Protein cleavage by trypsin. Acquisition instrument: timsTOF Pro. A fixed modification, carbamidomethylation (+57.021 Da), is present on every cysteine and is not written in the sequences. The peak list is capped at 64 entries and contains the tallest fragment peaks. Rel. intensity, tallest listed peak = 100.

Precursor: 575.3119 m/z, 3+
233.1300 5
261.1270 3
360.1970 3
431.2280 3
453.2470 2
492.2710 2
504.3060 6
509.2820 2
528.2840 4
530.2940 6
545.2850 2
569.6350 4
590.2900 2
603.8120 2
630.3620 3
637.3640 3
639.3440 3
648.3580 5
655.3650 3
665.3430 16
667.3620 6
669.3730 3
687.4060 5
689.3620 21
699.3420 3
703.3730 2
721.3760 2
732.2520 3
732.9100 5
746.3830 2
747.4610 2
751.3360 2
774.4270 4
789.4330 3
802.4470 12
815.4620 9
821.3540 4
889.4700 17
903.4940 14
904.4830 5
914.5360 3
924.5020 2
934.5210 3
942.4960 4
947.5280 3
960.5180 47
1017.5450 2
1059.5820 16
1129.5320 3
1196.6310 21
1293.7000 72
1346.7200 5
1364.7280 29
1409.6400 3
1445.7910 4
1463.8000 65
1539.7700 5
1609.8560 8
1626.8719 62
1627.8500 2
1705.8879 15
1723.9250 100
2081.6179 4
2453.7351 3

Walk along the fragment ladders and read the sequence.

The precursor at m/z 575.3119 with charge 3+ has a neutral mass of 1722.914 Da.

We read the y series from the C-terminus, starting from water plus a proton (19.018):
y ion 689.3620: +670.3442 = a gap, left open
y ion 802.4470: +113.0850 = L/I
y ion 903.4940: +101.0470 = T
y ion 960.5180: +57.0240 = G
y ion 1059.5820: +99.0640 = V
y ion 1196.6310: +137.0490 = H
y ion 1293.7000: +97.0690 = P
y ion 1364.7280: +71.0280 = A
y ion 1463.8000: +99.0720 = V
y ion 1626.8719: +163.0719 = Y
Remainder from the last y ion to MH+: 97.05 = P

b ladder, read from the N-terminal end, beginning with a proton (1.007):
b2 261.1270: +260.1197 = a mass that would fit L/I + M(+15.99), or P + Y
b3 360.1970: +99.0700 = V
b4 431.2280: +71.0310 = A
b5 528.2840: +97.0560 = P
b6 665.3430: +137.0590 = H

What the steps support is PYVAPHVGTL[gap 670.3442]; they leave the rest open. L is written for L/I.

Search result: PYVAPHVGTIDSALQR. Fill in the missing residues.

- DSALQR: calculated 670.340, observed 670.3442
Whole peptide: calculated 1722.905 Da, measured 1722.914.

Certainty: high, 99%
Matched peaks:
precursor 1723.93
y12 1293.70
y14 1463.80
y15 1626.87
y9 960.52
y13 1364.73
y6 689.36
y11 1196.63
y10 1059.58
b6 665.34
y8 903.49
y7 802.45
y15-NH3 1609.86
y10²⁺ 530.29
y13-H2O 1346.72
a2 233.13
b9-H2O 904.48
precursor-NH3³⁺ 569.64
y9-H2O 942.50
y14-H2O 1445.79
b5 528.28
b3 360.20
b4 431.23
b2 261.13
b10-H2O²⁺ 509.28
b10-H2O 1017.55